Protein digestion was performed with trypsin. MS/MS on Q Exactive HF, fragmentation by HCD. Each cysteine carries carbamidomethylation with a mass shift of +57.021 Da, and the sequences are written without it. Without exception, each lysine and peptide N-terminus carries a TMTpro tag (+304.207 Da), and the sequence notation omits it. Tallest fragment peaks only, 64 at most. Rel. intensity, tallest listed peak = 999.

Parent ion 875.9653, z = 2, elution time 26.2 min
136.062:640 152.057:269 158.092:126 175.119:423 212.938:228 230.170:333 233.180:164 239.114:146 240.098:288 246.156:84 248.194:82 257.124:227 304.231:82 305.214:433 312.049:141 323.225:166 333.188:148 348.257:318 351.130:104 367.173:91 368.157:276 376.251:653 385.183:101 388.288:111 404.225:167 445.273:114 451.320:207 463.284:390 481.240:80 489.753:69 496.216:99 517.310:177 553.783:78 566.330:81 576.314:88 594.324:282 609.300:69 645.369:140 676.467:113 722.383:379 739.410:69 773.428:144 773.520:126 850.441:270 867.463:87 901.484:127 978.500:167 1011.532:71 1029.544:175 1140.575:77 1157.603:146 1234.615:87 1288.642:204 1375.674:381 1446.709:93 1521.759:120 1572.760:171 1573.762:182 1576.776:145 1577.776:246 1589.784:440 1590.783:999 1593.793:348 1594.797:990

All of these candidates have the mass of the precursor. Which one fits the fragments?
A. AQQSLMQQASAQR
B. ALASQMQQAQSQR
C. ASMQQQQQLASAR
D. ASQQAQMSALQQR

Answer: C
Per candidate, the matched b and y ions number 4 for A, 4 for B, 19 for C and 7 for D.

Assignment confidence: confident, 99%
Fragment assignments: 376.251: b1, 305.214: whole tag, 175.119: y1, 463.284: b2, 1375.674: y12, 722.383: b4, 348.257: a1, 594.324: b3, 850.441: b5, 257.124: int QQ, 1288.642: y11, 517.310: y5, 1029.544: y9, 978.500: b6, 404.225: y4, 333.188: y3, 1157.603: y10, 773.428: y7, 645.369: y6, 901.484: y8, 158.092: y1-NH3, 445.273: b2-H2O, 385.183: int QQQ, 576.314: b3-H2O, 1234.615: b8, 246.156: y2, 566.330: a3, 1140.575: y10-NH3, 1011.532: y9-H2O